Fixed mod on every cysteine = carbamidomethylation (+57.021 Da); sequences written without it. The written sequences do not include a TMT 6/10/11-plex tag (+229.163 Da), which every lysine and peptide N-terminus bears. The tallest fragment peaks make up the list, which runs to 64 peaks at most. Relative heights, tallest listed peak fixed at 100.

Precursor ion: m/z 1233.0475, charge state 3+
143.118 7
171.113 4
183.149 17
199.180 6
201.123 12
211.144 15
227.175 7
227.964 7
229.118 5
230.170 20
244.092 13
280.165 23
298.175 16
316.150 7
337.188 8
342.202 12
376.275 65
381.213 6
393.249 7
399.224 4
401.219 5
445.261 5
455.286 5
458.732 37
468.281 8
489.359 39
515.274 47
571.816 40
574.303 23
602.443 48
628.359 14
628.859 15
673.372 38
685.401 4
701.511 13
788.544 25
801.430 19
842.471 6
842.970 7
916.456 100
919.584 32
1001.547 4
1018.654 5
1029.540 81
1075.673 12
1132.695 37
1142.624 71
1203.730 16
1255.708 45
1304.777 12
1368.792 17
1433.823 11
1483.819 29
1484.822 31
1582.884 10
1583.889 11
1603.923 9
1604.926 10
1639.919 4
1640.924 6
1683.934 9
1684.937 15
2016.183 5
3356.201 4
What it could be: {"SQEVQDLLLLDVTPLSLGIETAGGVMSVLIK": "firm"}
Modifications: only the fixed ones
Calculated mass: 3696.1040 Da
Bond coverage: 25 of 30
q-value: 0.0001
Protein match: Heat shock 70 kDa protein cognate 4 (Hsc70-4, P11147)
Position in protein: 385-415
Protein's organism: Drosophila melanogaster
Stretches of unproven order: S1-Q2, P14-L17, G18-I19
Peak assignments: y1 = 376.275 | y2 = 489.359 | y3 = 602.443 | y4 = 701.511 | y5 = 788.544 | y6 = 919.584 | y7 = 1018.654 | y8 = 1075.673 | y9 = 1132.695 | y10 = 1203.730 | y11 = 1304.777 | y12 = 1433.823 | y14 = 1603.923 | b2 = 445.261 | b3 = 574.303 | b4 = 673.372 | b5 = 801.430 | b6 = 916.456 | b7 = 1029.540 | b8 = 1142.624 | b9 = 1255.708 | b10 = 1368.792 | b11 = 1483.819 | b12 = 1582.884 | b13 = 1683.934 | a7 = 1001.547 | int LG-CO = 143.118 | int LG = 171.113 | int PL-CO = 183.149 | int LL-CO = 199.180 | int VT = 201.123 | int PL = 211.144 | int LL = 227.175 | int EV = 229.118 | int QD = 244.092 | int VTP-H2O = 280.165 | int VTP = 298.175 | int DVT = 316.150 | int DLL = 342.202 | int TPLS = 399.224 | int DLLL = 455.286 | int PLSLG = 468.281 | cleaved tag = 230.170 | b11 isotope = 1484.822 | b12 isotope = 1583.889 | y14 isotope = 1604.926 | b13 isotope = 1684.937

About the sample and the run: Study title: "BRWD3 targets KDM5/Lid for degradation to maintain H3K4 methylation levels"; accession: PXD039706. The sample analysed here came from Drosophila melanogaster. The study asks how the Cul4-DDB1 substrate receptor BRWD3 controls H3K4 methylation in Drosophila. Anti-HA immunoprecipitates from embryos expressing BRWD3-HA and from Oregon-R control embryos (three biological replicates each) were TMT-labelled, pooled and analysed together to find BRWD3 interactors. Conditions of this sample: material: embryos; time: 18-24 h after egg laying; extract: anti-HA immunoprecipitation; mixed conditions: BRWD3-HA IP and Oregon-R control IP, 3 replicates each. The peptides result from digestion with trypsin. Spectra were acquired by HCD fragmentation; the instrument was Orbitrap Fusion.